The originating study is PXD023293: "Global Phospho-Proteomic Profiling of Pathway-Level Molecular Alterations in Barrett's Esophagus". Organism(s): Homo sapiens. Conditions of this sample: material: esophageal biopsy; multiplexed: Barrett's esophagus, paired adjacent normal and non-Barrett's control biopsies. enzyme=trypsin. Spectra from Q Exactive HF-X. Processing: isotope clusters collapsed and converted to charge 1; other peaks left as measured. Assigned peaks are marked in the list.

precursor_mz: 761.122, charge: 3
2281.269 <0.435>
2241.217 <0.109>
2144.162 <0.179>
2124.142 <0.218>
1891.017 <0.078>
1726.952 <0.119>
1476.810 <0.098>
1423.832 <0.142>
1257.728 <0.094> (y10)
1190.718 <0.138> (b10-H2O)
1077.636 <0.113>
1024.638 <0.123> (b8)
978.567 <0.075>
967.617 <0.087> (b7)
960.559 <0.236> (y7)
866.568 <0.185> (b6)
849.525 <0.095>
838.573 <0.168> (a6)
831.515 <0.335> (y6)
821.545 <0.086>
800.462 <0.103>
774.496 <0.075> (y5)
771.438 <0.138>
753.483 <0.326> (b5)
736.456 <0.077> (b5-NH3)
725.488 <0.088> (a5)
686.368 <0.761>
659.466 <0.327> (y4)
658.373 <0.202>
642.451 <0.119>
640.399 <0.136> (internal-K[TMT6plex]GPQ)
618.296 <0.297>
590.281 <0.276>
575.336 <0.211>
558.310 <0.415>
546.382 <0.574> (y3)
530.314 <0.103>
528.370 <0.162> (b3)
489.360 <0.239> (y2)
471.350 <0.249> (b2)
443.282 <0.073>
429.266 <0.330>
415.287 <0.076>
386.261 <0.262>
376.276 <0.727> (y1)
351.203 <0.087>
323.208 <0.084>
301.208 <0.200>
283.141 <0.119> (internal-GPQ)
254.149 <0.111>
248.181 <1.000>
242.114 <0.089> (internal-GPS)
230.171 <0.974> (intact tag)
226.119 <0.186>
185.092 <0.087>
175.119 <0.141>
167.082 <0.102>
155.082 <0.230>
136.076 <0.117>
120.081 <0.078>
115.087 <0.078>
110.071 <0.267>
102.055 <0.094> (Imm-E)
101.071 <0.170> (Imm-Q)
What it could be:
- LK[TMT6plex]GPQITGPSLEGDLGLK[TMT6plex] 99%
Molecular formula: C97[13C]8H179N23[15N]2O30 | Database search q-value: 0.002 | Protein match: Neuroblast differentiation-associated protein AHNAK (AHNAK, Q09666) | Position in protein: 370-387 | Observed mass: 2280.344 Da | Order not shown by the fragments: L1-K2, P4-Q5, P9-L11